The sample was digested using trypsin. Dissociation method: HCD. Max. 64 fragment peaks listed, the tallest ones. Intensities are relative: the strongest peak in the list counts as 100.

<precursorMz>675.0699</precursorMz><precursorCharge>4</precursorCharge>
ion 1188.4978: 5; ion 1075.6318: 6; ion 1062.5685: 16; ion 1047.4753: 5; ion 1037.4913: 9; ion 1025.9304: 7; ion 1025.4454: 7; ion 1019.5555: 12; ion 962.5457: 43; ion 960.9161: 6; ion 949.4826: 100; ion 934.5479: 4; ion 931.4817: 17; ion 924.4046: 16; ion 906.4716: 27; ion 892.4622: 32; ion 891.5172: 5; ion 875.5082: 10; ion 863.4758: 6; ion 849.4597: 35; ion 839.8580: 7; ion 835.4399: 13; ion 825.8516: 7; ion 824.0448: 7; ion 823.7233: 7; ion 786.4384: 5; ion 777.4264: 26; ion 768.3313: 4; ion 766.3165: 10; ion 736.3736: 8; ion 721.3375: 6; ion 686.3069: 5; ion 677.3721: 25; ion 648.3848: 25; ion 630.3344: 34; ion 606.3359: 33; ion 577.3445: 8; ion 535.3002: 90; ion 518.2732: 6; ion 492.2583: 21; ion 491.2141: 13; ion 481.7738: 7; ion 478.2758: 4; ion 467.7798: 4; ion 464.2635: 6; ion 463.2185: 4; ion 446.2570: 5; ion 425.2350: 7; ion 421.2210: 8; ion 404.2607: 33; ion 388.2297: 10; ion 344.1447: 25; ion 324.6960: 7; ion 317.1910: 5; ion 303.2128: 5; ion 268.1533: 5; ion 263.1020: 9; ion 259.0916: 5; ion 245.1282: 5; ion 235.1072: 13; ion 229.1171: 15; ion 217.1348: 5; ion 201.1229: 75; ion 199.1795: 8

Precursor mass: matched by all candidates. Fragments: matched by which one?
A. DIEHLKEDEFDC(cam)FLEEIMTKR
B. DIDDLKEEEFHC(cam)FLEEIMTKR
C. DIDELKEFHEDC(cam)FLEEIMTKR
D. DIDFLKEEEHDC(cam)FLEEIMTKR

Select D (DIDFLKEEEHDC(cam)FLEEIMTKR). Ion matches (b and y): 17 for A, 17 for B, 18 for C and 20 for D.

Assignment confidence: 0.99
Fragment matches: 201.1229 a2 | 229.1171 b2 | 235.1072 internal DF-CO | 259.0916 internal EE | 263.1020 internal DF | 268.1533 y4++ | 303.2128 y2 | 324.6960 y5++ | 344.1447 b3 | 404.2607 y3 | 463.2185 a4 | 491.2141 b4 | 518.2732 y4-NH3 | 535.3002 y4 | 648.3848 y5 | 686.3069 b11++ | 721.3375 y11++ | 766.3165 b12++ | 777.4264 y6 | 823.7233 y19+++ | 839.8580 b13++ | 906.4716 y7 | 960.9161 b15++ | 1019.5555 y8 | 1025.4454 b16++ | 1047.4753 y16++